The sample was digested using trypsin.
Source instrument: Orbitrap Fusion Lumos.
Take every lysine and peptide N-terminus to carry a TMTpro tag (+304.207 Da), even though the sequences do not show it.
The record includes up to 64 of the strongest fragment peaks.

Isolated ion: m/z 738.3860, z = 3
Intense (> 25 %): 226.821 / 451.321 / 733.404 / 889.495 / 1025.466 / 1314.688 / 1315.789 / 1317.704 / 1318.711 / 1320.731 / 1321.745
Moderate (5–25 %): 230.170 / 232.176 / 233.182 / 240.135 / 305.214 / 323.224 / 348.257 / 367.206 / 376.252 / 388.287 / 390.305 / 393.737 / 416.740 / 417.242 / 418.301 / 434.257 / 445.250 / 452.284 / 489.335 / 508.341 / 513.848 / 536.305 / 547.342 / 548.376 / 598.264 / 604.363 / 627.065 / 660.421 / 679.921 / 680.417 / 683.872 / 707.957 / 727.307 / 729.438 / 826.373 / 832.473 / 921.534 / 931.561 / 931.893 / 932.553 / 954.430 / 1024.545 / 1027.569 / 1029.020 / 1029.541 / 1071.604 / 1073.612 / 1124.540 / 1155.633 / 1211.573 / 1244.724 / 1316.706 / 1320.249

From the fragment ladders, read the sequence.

The 3+ precursor ion, m/z 738.3860, has neutral mass 2212.136 Da.

y series read C-terminus first; origin at water plus a proton (19.018):
y? 598.264: +579.246 = a gap, not read here
y? 727.307: +129.043 = E
y? 826.373: +99.066 = V
y? 954.430: +128.057 = Q
y? 1025.466: +71.036 = A
y? 1124.540: +99.074 = V
y? 1211.573: +87.033 = S
Whole peptide (MH+) minus the last y ion: 1001.57 = a gap, not read here

Reading the b ions from the N-terminus, with a proton (1.007) as the start:
b1 376.252: +375.245 = A with the terminal +304.21
b2 489.335: +113.083 = L/I
b3 604.363: +115.028 = D
b4 733.404: +129.041 = E
b5 832.473: +99.069 = V
b6 889.495: +57.022 = G

Joining the ladders at b 889.495 and y 1211.573: 113.08 = L/I

Result: ALDEVGLSVAQVE[579.246 Da], incomplete where a mass is shown. Any L could be I.

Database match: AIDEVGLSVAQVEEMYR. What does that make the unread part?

Gap 579.246 -> EMYR (579.248)
Its calculated mass is 2212.137 Da, and the precursor gives 2212.136.

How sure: very strong
Annotation: 598.264 is y4, 727.307 is y5, 826.373 is y6, 954.430 is y7, 1025.466 is y8, 1124.540 is y9, 1211.573 is y10, 376.252 is b1, 489.335 is b2, 604.363 is b3, 733.404 is b4, 832.473 is b5, 889.495 is b6, 1071.604 is b8-H2O, 348.257 is a1, 305.214 is cleaved tag